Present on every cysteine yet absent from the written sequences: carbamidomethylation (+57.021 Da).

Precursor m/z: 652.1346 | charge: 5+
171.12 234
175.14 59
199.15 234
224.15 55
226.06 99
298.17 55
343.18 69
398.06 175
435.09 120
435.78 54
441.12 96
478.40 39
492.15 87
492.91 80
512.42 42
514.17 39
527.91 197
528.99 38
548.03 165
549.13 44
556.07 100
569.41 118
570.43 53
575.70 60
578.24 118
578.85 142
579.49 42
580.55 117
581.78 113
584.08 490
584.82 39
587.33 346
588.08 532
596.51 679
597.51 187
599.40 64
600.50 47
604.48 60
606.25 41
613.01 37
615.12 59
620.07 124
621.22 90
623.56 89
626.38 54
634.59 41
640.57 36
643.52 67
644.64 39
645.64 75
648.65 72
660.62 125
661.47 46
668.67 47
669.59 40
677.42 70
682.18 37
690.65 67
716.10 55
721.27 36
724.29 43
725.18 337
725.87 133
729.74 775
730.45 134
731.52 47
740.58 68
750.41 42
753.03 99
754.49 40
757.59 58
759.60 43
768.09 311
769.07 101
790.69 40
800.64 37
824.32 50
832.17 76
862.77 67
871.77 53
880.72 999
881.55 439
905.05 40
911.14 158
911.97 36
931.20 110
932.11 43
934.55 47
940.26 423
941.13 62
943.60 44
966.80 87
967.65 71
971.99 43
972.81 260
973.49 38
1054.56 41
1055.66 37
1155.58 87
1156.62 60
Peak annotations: y1 = 175.14, b3-H2O = 224.15, b4 = 343.18, y9++ = 548.03, b7 = 584.08, y15+++ = 587.33, y10++ = 596.51, y11++ = 660.62, y13++ = 768.09, y15++ = 880.72, y25+++ = 911.14, y16++ = 931.20, y26+++ = 940.26, y17++ = 966.80
Assignment: GSPTPSGTRPTTGQATPQSQQPPKPPEQSRR
Assignment confidence: 99%
Chemical formula: C135H222N46O48 | Calculated mass: 3255.6345 Da | Precursor mass error: +0.7 ppm | From protein: Protein piccolo (Pclo, Q9QYX7) | Position in protein: 812-842 | Organism: Mus musculus

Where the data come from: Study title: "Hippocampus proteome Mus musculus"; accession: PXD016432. Species: Mus musculus. Enzyme: trypsin. Note that the data were acquired on Orbitrap Fusion ETD with HCD fragmentation. Fragments were measured at unit resolution, so match them within 0.5 m/z.